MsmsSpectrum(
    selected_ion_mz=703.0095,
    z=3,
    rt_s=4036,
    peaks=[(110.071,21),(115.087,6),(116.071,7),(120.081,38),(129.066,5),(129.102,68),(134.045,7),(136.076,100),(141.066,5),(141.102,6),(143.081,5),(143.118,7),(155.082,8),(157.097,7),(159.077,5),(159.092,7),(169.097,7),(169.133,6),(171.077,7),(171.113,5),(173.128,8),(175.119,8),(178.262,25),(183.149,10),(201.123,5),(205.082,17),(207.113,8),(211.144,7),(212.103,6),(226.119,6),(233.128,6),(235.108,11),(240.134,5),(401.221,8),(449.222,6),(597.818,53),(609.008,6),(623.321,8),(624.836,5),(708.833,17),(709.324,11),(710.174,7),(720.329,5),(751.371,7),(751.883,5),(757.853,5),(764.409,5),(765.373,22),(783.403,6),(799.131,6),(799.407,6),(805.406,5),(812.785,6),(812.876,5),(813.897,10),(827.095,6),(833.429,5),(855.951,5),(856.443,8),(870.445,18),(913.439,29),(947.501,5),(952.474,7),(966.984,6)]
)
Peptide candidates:
1) NEKGQYISPFHDIPIYAD: 0.90
Elemental formula: C97H139N23O30 | Monoisotopic mass: 2106.0058 Da | Mass error: +0.4 ppm | Explained intensity: 35% | Bond coverage: 8 of 17 | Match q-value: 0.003 | From protein: Inorganic pyrophosphatase (PPA1, Q15181) | Residues the ladder does not order: N1-Y6, S8-D12
Marked peaks: {"imm(Y)": 136.076, "imm(F)": 120.081, "b13^2": 765.373, "imm(H)": 110.071, "b15^2": 870.445, "y2": 205.082, "b12^2": 708.833, "b14^2": 813.897, "y1": 134.045, "b7": 833.429, "b6": 720.329}

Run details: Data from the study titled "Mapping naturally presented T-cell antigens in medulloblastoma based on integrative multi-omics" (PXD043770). This one is from Homo sapiens. The sample: material: brain tumor tissue; clinical group: medulloblastoma; extract: HLA class II immunoprecipitation (Tü39 and L243). The workflow contained no protease digestion step. Instrument: Orbitrap Fusion Lumos (fragmentation by HCD).